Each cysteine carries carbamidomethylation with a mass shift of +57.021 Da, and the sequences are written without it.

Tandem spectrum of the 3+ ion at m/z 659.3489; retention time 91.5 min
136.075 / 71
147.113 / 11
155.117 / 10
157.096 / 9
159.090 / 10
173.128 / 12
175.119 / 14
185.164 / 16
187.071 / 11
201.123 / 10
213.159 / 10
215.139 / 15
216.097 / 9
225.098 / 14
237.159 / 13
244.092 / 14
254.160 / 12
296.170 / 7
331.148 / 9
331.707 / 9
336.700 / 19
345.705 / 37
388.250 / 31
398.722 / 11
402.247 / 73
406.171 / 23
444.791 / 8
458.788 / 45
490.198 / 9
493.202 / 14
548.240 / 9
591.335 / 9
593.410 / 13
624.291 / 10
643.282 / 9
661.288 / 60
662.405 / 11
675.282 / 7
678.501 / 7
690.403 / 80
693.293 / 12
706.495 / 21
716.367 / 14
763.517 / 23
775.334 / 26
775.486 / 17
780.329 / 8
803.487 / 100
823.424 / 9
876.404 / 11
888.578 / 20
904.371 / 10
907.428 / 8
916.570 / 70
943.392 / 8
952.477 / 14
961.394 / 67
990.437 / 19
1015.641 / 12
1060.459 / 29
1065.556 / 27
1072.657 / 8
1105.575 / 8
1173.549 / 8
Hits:
* RPHLSVILVGENPASHSY, probability 99%
Molecular formula: C88H138N26O26
Theoretical neutral mass: 1975.0276 Da
Share of listed intensity explained: 73%
Taxon: Homo sapiens
Measured neutral mass: 1975.025 Da
Stretches of unproven order: R1-P2, H3-S5, P13-A14, H16-Y18
Fragment annotation: 136.075 Y immonium | 157.096 int. VG | 173.128 int. LS-28 | 185.164 int. VI-28 | 187.071 int. GE | 201.123 int. LS | 213.159 int. VI | 216.097 int. EN-28 | 225.098 int. SH | 244.092 int. EN | 254.160 b2 | 296.170 b5(2+) | 331.148 y6(2+) | 336.700 b6-18(2+) | 345.705 b6(2+) | 402.247 b7(2+) | 406.171 y3 | 458.788 b8(2+) | 493.202 y4 | 591.335 b5 | 643.282 y6-18 | 661.288 y6 | 662.405 a6 | 690.403 b6 | 775.334 y7 | 775.486 a7 | 803.487 b7 | 888.578 a8 | 904.371 y8 | 916.570 b8 | 943.392 y9-18 | 961.394 y9 | 1015.641 b9 | 1060.459 y10 | 1072.657 b10 | 1173.549 y11

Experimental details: The sample analysed here came from Homo sapiens. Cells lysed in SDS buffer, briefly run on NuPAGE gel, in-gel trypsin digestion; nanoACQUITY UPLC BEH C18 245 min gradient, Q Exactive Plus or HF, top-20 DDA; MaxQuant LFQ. Conditions of this sample: material: cultured cells; medium: RPMI 1640 with 10% fetal calf serum. Fragmentation method: HCD.